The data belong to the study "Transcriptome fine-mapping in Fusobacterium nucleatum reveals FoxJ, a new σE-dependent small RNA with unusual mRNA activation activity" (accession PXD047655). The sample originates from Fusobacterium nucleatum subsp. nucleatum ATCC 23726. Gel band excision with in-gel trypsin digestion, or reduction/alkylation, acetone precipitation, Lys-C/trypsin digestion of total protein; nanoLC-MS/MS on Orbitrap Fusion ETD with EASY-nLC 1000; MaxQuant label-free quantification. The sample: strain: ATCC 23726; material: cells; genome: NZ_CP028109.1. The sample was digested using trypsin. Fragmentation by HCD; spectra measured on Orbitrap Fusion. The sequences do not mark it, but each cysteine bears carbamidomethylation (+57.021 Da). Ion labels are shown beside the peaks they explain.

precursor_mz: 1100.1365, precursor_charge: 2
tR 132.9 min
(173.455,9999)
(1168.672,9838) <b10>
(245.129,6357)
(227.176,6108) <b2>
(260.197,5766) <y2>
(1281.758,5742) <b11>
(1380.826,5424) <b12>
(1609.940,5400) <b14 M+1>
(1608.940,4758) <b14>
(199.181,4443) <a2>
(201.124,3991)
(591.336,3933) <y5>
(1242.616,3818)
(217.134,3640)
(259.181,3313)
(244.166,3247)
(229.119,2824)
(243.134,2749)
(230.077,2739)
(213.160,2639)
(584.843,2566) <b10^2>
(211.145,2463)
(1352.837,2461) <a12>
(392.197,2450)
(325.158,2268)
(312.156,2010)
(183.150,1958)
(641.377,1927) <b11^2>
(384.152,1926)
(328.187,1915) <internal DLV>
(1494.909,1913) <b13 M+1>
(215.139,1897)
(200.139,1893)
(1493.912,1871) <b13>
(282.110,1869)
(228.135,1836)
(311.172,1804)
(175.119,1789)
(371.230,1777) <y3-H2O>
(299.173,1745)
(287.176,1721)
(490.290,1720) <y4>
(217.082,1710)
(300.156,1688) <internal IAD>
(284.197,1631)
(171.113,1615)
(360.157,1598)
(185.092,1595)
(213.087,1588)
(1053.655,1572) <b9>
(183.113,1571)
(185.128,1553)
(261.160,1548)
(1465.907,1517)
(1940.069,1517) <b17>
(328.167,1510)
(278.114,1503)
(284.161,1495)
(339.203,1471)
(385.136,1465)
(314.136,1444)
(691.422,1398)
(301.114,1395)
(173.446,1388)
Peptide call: ILFPIREIADLVIDTTEIK (0.99)
Modifications: none
Elemental formula: C102H171N23O30
Calculated monoisotopic mass: 2198.2562 Da
Precursor error: +1.0 ppm
Intensity explained: 42%
Cleavages seen: 9 of 18
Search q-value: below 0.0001
From protein: Nucleotide-binding protein FN1089 (FN1089, Q8REL1)
Organism: Fusobacterium nucleatum